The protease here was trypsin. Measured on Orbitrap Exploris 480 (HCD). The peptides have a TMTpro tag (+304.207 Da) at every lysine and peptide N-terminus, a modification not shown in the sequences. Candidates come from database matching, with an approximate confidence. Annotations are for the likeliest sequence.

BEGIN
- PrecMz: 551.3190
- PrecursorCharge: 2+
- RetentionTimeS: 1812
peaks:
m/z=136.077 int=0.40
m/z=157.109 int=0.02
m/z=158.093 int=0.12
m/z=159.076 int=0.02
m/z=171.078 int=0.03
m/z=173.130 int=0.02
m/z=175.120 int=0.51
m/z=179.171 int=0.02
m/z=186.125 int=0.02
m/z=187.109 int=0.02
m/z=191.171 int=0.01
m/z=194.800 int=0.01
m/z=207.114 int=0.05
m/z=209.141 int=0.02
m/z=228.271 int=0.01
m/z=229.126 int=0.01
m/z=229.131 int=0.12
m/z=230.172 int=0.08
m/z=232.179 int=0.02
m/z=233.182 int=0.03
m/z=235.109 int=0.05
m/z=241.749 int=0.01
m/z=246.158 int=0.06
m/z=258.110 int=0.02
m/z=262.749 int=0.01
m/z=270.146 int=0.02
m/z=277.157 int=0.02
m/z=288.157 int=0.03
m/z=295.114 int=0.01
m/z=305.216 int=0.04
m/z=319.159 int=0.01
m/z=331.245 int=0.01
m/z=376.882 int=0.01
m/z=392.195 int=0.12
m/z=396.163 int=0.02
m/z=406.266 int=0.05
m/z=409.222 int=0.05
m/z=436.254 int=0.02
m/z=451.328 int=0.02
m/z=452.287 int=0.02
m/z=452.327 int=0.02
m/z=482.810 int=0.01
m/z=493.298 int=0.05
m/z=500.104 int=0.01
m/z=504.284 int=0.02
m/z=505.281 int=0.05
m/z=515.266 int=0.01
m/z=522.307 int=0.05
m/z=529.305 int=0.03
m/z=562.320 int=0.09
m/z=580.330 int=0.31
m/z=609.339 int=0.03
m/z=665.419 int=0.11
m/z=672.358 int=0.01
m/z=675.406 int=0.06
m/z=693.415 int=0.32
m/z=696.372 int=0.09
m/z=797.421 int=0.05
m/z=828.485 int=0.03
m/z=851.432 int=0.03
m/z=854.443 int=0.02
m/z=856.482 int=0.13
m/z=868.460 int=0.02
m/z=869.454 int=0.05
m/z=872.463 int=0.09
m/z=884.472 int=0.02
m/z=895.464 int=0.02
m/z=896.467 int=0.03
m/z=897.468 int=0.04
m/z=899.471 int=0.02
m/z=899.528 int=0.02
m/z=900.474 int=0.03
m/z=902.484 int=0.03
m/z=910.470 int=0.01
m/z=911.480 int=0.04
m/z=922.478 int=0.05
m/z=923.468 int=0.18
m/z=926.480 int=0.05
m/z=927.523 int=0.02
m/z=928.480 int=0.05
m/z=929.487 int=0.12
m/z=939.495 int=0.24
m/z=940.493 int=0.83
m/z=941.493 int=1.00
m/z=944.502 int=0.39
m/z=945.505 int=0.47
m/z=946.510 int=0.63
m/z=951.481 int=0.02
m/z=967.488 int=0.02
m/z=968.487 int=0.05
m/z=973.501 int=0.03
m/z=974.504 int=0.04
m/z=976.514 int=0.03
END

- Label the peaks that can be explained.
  {"y1": 175.120, "y2": 246.158, "y3": 409.222, "y4": 522.307, "y5": 609.339, "y6": 696.372, "b1": 406.266, "b2": 493.298, "b3": 580.330, "b4": 693.415, "b5": 856.482, "b6": 927.523, "y1-H2O": 157.109, "y1-NH3": 158.093, "y2-NH3": 229.131, "y3-NH3": 392.195, "y4-NH3": 505.281, "b3-H2O": 562.320, "b4-H2O": 675.406, "a4": 665.419, "a5": 828.485, "a6": 899.528, "SSI-H2O internal": 270.146, "SSI internal": 288.157, "Imm-Y": 136.077, "intact tag": 305.216}

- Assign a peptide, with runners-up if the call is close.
  TSSIYAR
Est. probability: 0.99

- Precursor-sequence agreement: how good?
  Error +7.6 ppm vs. calculated m/z 551.3148.

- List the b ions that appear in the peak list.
  b1, b2, b3, b4, b5 and b6.

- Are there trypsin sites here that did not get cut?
  No missed sites.

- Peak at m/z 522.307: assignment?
  m/z 522.307 is identified as y4, representing the last 4 residues (IYAR), charge 1+.